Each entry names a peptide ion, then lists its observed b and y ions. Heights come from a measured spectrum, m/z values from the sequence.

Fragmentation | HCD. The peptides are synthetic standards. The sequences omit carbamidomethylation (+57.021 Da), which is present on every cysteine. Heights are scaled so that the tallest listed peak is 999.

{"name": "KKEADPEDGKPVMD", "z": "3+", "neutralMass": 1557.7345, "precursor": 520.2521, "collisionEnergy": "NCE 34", "m_z": [129.102, 134.045, 257.197, 265.085, 286.656, 335.182, 399.703, 457.217, 457.277, 461.206, 485.727, 494.226, 549.775, 572.304, 589.301, 598.301, 646.323, 647.836, 669.357, 713.356, 715.827, 761.350, 798.399, 890.392, 913.426, 970.448, 987.445, 1098.543], "rel_int": [450, 410, 90, 400, 300, 250, 340, 110, 140, 569, 110, 629, 90, 999, 70, 70, 260, 350, 50, 100, 30, 549, 60, 110, 40, 30, 90, 30], "annotation": ["b2^2", "y1", "b2", "y2", "b5^2", "b6^2", "b7^2", "b8^2", "b4", "y4", "b9^2", "y9^2", "b10^2", "b5", "y5", "b11^2", "y6", "b12^2", "b6", "b13^2", "y13^2", "y7", "b7", "y8", "b8", "b9", "y9", "b10"]}

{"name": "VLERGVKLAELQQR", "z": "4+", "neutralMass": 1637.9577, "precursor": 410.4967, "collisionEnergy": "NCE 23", "m_z": [175.119, 213.160, 272.664, 303.178, 365.889, 431.236, 433.261, 476.276, 483.808, 513.970, 544.320, 548.330, 604.872, 654.393, 673.363, 744.400], "rel_int": [37, 74, 37, 278, 37, 278, 37, 481, 19, 999, 74, 296, 92, 74, 37, 37], "annotation": ["y1", "b2", "y4^2", "y2", "b10^3", "y3", "y11^3", "y12^3", "b9^2", "y13^3", "y4", "b10^2", "b11^2", "b6", "y5", "y6"]}

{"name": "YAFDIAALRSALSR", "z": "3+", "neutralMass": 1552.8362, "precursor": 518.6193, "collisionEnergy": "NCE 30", "m_z": [175.119, 235.108, 437.267, 472.785, 497.203, 529.327, 533.304, 586.841, 660.375, 695.894], "rel_int": [30, 170, 30, 130, 10, 270, 10, 300, 999, 420], "annotation": ["y1", "b2", "y8^2", "y9^2", "b4", "y10^2", "y5", "y11^2", "y12^2", "y13^2"]}

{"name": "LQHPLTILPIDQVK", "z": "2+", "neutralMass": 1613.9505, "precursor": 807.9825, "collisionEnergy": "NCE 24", "m_z": [242.150, 374.240, 379.209, 618.882, 687.411, 699.404, 803.477, 812.488, 916.561, 925.572, 1026.619, 1139.703, 1236.756, 1241.725, 1373.815], "rel_int": [83, 42, 958, 83, 999, 250, 83, 125, 166, 42, 83, 83, 916, 42, 83], "annotation": ["b2", "y3", "b3", "y11^2", "y12^2", "y6", "b7", "y7", "b8", "y8", "y9", "y10", "y11", "b11", "y12"]}

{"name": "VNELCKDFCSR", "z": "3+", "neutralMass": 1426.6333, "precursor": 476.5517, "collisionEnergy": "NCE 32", "m_z": [175.119, 214.119, 262.151, 285.129, 343.161, 406.690, 422.182, 456.245, 486.705, 543.247, 569.250, 607.768, 664.790, 684.277, 812.372, 972.403, 1085.487], "rel_int": [200, 270, 160, 30, 90, 200, 340, 20, 819, 490, 679, 320, 749, 999, 609, 539, 140], "annotation": ["y1", "b2", "y2", "y4^2", "b3", "y6^2", "y3", "b4", "y7^2", "y8^2", "y4", "y9^2", "y10^2", "y5", "y6", "y7", "y8"]}

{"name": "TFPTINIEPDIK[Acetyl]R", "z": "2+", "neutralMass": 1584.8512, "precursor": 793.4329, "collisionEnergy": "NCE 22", "m_z": [249.123, 560.308, 669.375, 670.388, 674.351, 742.909, 787.435, 799.431, 912.515, 916.477, 1026.558, 1139.642, 1240.690, 1337.742], "rel_int": [20, 30, 999, 120, 20, 30, 40, 120, 40, 20, 140, 30, 20, 50], "annotation": ["b2", "b5", "y11^2", "y5", "b6", "y12^2", "b7", "y6", "y7", "b8", "y8", "y9", "y10", "y11"]}

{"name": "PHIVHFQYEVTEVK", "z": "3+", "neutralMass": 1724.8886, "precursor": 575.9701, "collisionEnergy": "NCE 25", "m_z": [147.113, 235.119, 246.181, 292.669, 366.203, 375.224, 430.232, 511.764, 571.790, 584.330, 625.819, 640.320, 689.854, 704.383, 740.865, 746.396, 814.925, 867.446], "rel_int": [230, 420, 490, 90, 60, 70, 559, 200, 70, 190, 200, 180, 200, 80, 270, 999, 539, 380], "annotation": ["y1", "b2", "y2", "b5^2", "b6^2", "y3", "b7^2", "b8^2", "y9^2", "b5", "b10^2", "y10^2", "y11^2", "y6", "b12^2", "y12^2", "y13^2", "y7"]}